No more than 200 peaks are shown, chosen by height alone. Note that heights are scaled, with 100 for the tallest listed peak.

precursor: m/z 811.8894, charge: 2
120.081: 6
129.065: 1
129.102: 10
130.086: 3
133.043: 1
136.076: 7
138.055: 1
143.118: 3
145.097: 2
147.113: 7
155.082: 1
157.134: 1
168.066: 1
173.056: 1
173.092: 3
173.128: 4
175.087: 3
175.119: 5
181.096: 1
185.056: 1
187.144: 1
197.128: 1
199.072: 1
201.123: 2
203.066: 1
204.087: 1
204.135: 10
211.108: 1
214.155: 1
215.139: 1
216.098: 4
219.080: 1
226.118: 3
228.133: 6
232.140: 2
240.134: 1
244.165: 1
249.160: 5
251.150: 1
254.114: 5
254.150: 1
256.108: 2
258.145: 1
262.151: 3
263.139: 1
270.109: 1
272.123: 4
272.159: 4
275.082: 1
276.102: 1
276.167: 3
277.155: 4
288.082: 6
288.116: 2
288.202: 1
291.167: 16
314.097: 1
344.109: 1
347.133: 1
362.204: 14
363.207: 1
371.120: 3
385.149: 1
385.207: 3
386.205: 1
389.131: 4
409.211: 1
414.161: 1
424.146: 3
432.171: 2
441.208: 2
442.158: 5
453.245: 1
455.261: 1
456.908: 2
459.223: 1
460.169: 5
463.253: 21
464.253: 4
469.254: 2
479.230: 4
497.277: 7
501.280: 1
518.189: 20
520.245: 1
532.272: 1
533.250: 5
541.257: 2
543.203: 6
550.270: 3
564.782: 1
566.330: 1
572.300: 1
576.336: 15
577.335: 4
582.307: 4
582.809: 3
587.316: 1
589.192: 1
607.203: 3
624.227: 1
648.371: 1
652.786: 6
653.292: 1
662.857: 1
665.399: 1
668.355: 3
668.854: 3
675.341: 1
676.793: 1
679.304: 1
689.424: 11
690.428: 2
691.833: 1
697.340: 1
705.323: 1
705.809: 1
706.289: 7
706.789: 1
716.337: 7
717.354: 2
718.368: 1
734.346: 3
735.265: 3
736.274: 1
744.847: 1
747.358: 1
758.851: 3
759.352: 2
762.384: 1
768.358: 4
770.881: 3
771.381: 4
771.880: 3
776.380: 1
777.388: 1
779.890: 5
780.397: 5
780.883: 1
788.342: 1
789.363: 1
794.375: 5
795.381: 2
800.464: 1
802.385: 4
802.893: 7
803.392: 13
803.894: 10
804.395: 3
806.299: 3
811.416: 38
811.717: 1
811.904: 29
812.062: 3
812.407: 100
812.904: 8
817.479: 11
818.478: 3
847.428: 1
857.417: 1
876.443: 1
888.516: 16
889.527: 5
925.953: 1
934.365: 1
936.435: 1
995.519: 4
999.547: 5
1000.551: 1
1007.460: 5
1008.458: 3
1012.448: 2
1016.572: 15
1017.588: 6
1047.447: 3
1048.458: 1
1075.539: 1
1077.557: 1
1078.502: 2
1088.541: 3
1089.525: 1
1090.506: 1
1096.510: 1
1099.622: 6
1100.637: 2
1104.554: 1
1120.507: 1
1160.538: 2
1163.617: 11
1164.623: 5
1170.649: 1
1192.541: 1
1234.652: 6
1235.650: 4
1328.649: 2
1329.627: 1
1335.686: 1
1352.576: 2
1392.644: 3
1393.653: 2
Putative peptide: GN(+0.98)DTAM(+15.99)QAQLLTASGK - 98%
Modified residues: deamidation on N2 and oxidation on M6
Molecular formula: C65H111N19O27S
Mass error: +1.5 ppm
Share of listed intensity explained: 40%
Bond coverage: 14 of 15
Precursor neutral mass: 1621.764 Da
Assignments:
* 147.113 = y(1)
* 204.135 = y(2)
* 291.167 = y(3)
* 362.204 = y(4)
* 463.253 = y(5)
* 576.336 = y(6)
* 689.424 = y(7)
* 817.479 = y(8)
* 888.516 = y(9)
* 1016.572 = y(10)
* 1163.617 = y(11)
* 582.307 = y(11)++
* 1234.652 = y(12)
* 1335.686 = y(13)
* 668.355 = y(13)++
* 173.056 = b(2)
* 288.082 = b(3)
* 389.131 = b(4)
* 460.169 = b(5)
* 607.203 = b(6)
* 735.265 = b(7)
* 806.299 = b(8)
* 934.365 = b(9)
* 1047.447 = b(10)
* 1160.538 = b(11)
* 129.102 = y(1)-H2O
* 130.086 = y(1)-NH3
* 800.464 = y(8)-NH3
* 999.547 = y(10)-NH3
* 1170.649 = y(12)-CH4SO
* 717.354 = y(14)-NH3++
* 371.120 = b(4)-H2O
* 442.158 = b(5)-H2O
* 543.203 = b(6)-CH4SO
* 589.192 = b(6)-H2O
* 432.171 = a(5)
* 779.890 = precursor-CH4SO++
* 802.893 = precursor-H2O++
* 145.097 = TA-CO internal
* 155.082 = TA-H2O internal
* 173.092 = TA internal
* 187.144 = LT-CO internal
* 197.128 = LT-H2O internal
* 215.139 = LT internal
* 216.098 = ASG internal
* 219.080 = AM(+15.99) internal
* 276.102 = M(+15.99)Q internal
* 363.207 = y(4) isotope
* 464.253 = y(5) isotope
* 577.335 = y(6) isotope
* 582.809 = y(11)++ isotope
* 668.854 = y(13)++ isotope
* 690.428 = y(7) isotope
* 736.274 = b(7) isotope
* 780.397 = precursor-CH4SO++ isotope
* 803.392 = precursor-H2O++ isotope
* 803.894 = precursor-H2O++ 2nd isotope
* 804.395 = precursor-H2O++ 3rd isotope
* 818.478 = y(8) isotope
* 889.527 = y(9) isotope
* 1000.551 = y(10)-NH3 isotope
* 1048.458 = b(10) isotope
* 1164.623 = y(11) isotope
* 1235.650 = y(12) isotope

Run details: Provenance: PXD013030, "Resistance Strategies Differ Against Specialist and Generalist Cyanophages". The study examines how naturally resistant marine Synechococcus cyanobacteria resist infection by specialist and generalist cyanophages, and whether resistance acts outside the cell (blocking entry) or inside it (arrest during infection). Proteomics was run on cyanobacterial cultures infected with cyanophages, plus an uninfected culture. The protease here was trypsin. Measured on Q Exactive (HCD).